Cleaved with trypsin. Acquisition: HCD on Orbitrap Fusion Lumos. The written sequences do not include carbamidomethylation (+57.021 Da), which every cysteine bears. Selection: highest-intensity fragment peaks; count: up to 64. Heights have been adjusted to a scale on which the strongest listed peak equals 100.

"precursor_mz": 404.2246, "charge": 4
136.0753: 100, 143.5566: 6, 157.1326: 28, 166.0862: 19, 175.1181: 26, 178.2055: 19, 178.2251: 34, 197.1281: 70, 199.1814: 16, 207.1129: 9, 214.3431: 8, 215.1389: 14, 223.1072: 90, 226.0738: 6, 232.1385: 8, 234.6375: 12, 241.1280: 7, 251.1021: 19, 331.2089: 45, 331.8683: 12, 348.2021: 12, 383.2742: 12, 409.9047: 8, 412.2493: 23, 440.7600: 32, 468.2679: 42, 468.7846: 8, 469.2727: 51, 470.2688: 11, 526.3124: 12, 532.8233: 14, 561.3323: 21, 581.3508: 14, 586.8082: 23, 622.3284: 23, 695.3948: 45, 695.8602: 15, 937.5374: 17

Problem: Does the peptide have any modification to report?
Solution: Yes, it bears a diglycine remnant of ubiquitin on K7.

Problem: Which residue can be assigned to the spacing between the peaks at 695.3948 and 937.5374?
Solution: The spacing comes out at 242.1426. That corresponds to lysine (K) with a diglycine remnant of ubiquitin, residue mass 242.1379.

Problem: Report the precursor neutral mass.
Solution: Applying (m/z − 1.00728) × 4 yields 1612.869 Da.

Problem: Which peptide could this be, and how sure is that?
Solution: EISYAIK[+114.0429]NIHGVR
Certainty: 99%
Could also be: none in contention

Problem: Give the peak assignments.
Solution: immonium Y = 136.0753; y1 = 175.1181; a2 = 215.1389; int. SY-CO = 223.1072; y4(2+) = 234.6375; int. SY = 251.1021; y3 = 331.2089; y6(2+) = 348.2021; y4 = 468.2679; y7(2+) = 469.2727; int. IK[+114.0429]N = 470.2688; y9(2+) = 561.3323; y5 = 581.3508; y6 = 695.3948; y7 = 937.5374